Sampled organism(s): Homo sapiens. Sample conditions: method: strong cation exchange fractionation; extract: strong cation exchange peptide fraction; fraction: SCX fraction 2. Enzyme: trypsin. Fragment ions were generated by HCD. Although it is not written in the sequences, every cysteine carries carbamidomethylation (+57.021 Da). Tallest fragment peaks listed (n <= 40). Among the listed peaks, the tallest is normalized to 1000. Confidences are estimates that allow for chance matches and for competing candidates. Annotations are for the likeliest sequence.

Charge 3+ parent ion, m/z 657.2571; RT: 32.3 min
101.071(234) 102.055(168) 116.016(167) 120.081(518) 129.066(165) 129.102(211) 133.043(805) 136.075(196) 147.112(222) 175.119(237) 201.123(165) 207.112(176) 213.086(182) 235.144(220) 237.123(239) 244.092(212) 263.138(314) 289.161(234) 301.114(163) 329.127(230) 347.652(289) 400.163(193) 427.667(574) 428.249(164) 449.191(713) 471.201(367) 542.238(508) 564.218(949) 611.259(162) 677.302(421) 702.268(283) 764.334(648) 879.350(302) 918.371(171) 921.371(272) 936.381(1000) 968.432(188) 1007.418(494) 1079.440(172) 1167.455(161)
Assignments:
175.119,y1
289.161,y3
449.191,y4
564.218,y5
677.302,y6
764.334,y7
936.381,y9
1007.418,y10
1167.455,y11
329.127,b3
400.163,b4
471.201,b5
542.238,b6
702.268,b7
918.371,y9-H2O
101.071,int AG-CO
129.066,int AG
201.123,int SL
244.092,int AGD
133.043,immonium C(cam)
Hits: {"APCAAACTCAGDSLDCGGR": "99%"}
Modified residues: only the fixed ones
Formula: C73H120N26O30S4
Theoretical neutral mass: 1968.7547 Da
Matched intensity: 63%
Protein: Leucine-rich repeats and immunoglobulin-like domains protein 1 (LRIG1, Q96JA1)
Position in protein: 39-57
Protein's organism: Homo sapiens
Neutral mass: 1968.749 Da
Stretches of unproven order: A1-C3, G11-D12